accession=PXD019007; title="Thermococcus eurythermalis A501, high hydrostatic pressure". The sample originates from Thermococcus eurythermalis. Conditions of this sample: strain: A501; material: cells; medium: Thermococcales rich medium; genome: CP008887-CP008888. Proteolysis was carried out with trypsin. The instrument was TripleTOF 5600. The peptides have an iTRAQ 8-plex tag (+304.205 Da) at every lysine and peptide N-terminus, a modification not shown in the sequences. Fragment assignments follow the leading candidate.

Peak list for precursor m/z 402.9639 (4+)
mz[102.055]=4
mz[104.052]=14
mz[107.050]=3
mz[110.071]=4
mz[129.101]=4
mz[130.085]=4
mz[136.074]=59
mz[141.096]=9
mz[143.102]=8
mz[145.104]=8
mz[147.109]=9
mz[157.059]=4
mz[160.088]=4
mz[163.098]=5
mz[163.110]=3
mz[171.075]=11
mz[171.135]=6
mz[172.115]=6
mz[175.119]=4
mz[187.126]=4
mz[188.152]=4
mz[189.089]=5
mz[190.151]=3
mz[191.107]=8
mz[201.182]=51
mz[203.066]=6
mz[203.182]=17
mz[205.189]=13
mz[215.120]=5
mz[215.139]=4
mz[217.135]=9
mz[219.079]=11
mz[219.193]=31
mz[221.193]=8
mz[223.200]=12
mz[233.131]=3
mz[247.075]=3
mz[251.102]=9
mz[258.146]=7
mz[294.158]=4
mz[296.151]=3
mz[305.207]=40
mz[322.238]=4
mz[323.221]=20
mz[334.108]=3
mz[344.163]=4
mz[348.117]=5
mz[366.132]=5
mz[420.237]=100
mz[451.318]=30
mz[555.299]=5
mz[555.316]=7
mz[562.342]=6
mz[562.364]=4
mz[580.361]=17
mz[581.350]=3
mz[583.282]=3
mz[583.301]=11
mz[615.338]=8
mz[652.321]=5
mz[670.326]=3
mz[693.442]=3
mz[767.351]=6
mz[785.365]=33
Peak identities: 451.32 = y1, 580.36 = y2, 693.44 = y3, 420.24 = b1, 583.30 = b2, 670.33 = b3, 785.37 = b4, 562.34 = y2-H2O, 652.32 = b3-H2O, 767.35 = b4-H2O, 555.32 = a2, 203.07 = SD internal, 219.08 = DM-CO internal, 247.08 = DM internal, 251.10 = YS internal, 334.11 = SDM internal, 102.06 = immonium E, 104.05 = immonium M, 136.07 = immonium Y
Leading candidate: DYSDMIEK - 99%
PTMs: only the fixed ones | Theoretical neutral mass: 1607.8326 Da | Precursor error: -3.8 ppm | Bond coverage: 7 of 7